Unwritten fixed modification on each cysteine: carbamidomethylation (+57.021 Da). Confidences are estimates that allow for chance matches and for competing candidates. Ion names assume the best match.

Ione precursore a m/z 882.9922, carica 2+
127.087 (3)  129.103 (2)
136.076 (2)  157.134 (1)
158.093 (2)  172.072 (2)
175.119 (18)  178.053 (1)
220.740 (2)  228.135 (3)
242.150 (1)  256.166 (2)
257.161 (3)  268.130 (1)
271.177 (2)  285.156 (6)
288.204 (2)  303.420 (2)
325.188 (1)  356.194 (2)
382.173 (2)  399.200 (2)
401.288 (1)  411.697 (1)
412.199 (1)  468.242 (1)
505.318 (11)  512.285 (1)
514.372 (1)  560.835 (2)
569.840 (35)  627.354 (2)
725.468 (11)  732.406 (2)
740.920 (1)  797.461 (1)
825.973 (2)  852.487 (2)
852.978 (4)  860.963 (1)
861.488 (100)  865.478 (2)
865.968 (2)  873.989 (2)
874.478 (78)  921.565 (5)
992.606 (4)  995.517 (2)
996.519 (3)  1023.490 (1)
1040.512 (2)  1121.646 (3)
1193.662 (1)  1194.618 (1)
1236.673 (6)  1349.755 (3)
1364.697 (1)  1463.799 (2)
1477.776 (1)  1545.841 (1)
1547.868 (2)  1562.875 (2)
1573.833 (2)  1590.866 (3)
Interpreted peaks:
m/z 158.093: y1-NH3
m/z 172.072: b2
m/z 175.119: y1
m/z 228.135: int LN
m/z 257.161: a3
m/z 271.177: y2-NH3
m/z 285.156: b3
m/z 288.204: y2
m/z 325.188: int PNL
m/z 382.173: b4-NH3
m/z 399.200: b4
m/z 401.288: y3
m/z 505.318: y9++
m/z 512.285: b5
m/z 514.372: y4
m/z 560.835: y10-H2O++
m/z 569.840: y10++
m/z 627.354: y11++
m/z 725.468: y6
m/z 732.406: y13-NH3++
m/z 740.920: y13++
m/z 797.461: y14++
m/z 825.973: y15++
m/z 873.989: precursor-H2O++
m/z 874.478: precursor-NH3++
m/z 921.565: y8-NH3
m/z 992.606: y9-NH3
m/z 1023.490: b10-NH3
m/z 1040.512: b10
m/z 1121.646: y10-NH3
m/z 1236.673: y11-NH3
m/z 1349.755: y12-NH3
m/z 1364.697: b13
m/z 1463.799: y13-NH3
m/z 1477.776: b14
m/z 1562.875: a15
m/z 1573.833: b15-NH3
m/z 1590.866: b15
Likeliest peptide: [Carbamyl]-AGLNLDEAGRPNLILR [highly likely, 85%]
Chemical formula: C75H129N25O24
Mass error: +3.2 ppm
Intensity explained: 61%
Cleavages seen: 12 of 15
Observed mass: 1763.970 Da

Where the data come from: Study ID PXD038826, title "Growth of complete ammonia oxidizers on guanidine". Sample from Candidatus Nitrospira inopinata. Protease used: trypsin. Spectra were acquired by HCD fragmentation; the instrument was Q Exactive HF.